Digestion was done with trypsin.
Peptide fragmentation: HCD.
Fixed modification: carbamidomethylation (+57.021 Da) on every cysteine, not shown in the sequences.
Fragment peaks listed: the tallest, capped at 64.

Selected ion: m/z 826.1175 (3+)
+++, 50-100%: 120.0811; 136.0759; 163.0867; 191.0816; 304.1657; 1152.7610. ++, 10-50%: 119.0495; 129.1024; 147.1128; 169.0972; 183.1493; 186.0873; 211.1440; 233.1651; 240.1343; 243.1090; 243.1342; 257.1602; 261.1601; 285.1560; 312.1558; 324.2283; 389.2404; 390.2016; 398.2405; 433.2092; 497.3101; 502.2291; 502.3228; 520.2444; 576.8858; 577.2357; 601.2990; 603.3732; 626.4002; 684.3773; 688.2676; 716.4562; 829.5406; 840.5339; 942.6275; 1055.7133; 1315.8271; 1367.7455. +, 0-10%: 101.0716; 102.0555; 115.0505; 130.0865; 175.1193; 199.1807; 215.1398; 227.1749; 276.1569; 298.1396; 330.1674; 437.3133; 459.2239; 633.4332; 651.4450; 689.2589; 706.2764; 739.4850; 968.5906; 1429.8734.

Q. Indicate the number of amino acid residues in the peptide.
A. It contains 21 residues.

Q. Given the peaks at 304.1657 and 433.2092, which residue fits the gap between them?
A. It works out to 129.0435, which fits glutamate (E) (residue mass 129.0426).

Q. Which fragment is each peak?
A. y10 1152.7610, b1 191.0816, b2 304.1657, immonium F 120.0811, immonium Y 136.0759, a1 163.0867, b4-18 502.2291, y7 829.5406, b3 433.2092, y6 716.4562, y8 942.6275, y5 603.3732, int(LE) 243.1342, b5-18 601.2990, int(LES-18) 312.1558, int(PL) 211.1440, int(PL-28) 183.1493, y10^2 576.8858, y1 147.1128, y4 502.3228, y11 1315.8271, int(PLL) 324.2283, y3 389.2404, b4 520.2444, y1-18 129.1024, y9 1055.7133, int(NQ) 243.1090, y12 1429.8734, y1-17 130.0865, int(LL) 227.1749, immonium Q 101.0716, int(LES) 330.1674, y2 276.1569, int(LL-28) 199.1807, immonium E 102.0555, int(LT) 215.1398, int(PLLL) 437.3133, int(PLLLLT) 651.4450

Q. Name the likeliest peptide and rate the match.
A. [+43.0058]-FLESVEGNQNYPLLLLTLLEK
Probability: 99%